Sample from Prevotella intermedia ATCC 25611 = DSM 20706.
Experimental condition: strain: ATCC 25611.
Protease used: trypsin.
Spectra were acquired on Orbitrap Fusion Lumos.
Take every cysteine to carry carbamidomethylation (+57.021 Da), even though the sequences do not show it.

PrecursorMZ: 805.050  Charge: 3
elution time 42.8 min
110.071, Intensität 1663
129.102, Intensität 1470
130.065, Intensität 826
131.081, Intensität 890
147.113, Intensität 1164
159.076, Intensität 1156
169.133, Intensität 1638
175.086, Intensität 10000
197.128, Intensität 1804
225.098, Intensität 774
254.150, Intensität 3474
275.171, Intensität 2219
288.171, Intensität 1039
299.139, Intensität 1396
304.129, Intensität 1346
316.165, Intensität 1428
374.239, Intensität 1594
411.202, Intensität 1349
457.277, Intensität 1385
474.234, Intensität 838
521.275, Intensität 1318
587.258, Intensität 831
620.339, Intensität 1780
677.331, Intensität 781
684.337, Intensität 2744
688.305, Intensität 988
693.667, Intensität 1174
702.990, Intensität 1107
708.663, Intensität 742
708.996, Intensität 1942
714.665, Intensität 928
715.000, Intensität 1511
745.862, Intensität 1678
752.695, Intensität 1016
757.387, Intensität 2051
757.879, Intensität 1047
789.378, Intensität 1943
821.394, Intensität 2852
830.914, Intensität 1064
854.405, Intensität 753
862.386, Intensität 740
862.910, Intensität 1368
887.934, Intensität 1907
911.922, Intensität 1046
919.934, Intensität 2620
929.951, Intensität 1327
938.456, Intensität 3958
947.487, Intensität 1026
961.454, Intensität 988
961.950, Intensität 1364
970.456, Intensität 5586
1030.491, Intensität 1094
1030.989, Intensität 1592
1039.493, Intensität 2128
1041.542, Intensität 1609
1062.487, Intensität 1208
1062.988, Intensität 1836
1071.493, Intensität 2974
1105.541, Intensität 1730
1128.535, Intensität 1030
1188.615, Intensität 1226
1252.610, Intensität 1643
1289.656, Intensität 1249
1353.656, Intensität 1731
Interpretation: GTLW[Oxidation]TNFSHTFGNLHYM[Oxidation]VGAK (0.90)
Explained intensity: 68%; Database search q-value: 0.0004; Precursor neutral mass: 2412.128 Da
Matched peaks: {"imm H": 110.071, "y1-H2O": 129.102, "a2": 131.081, "y1": 147.113, "b2": 159.076, "int SH": 225.098, "b3-H2O": 254.150, "y3": 275.171, "int LW[Oxidation]-CO": 288.171, "int W[Oxidation]T": 304.129, "int LW[Oxidation]": 316.165, "y4": 374.239, "y7²⁺": 411.202, "y5-CH4SO": 457.277, "b4": 474.234, "y5": 521.275, "y6-CH4SO": 620.339, "y12²⁺": 677.331, "y6": 684.337, "y18³⁺": 714.665, "y18³⁺ M+1": 715.000, "y13²⁺": 745.862, "y14²⁺": 789.378, "y7": 821.394, "y15-CH4SO²⁺": 830.914, "y15-NH3²⁺": 854.405, "y15²⁺": 862.910, "y16-CH4SO²⁺": 887.934, "y16²⁺": 919.934, "y17-CH4SO²⁺": 938.456, "y17-H2O²⁺": 961.454, "y17-NH3²⁺": 961.950, "y17²⁺": 970.456, "y18-CH4SO²⁺": 1039.493, "y10-CH4SO": 1041.542, "y18-H2O²⁺": 1062.487, "y18-NH3²⁺": 1062.988, "y18²⁺": 1071.493, "y10": 1105.541, "y11-CH4SO": 1188.615, "y11": 1252.610, "y12-CH4SO": 1289.656, "y12": 1353.656}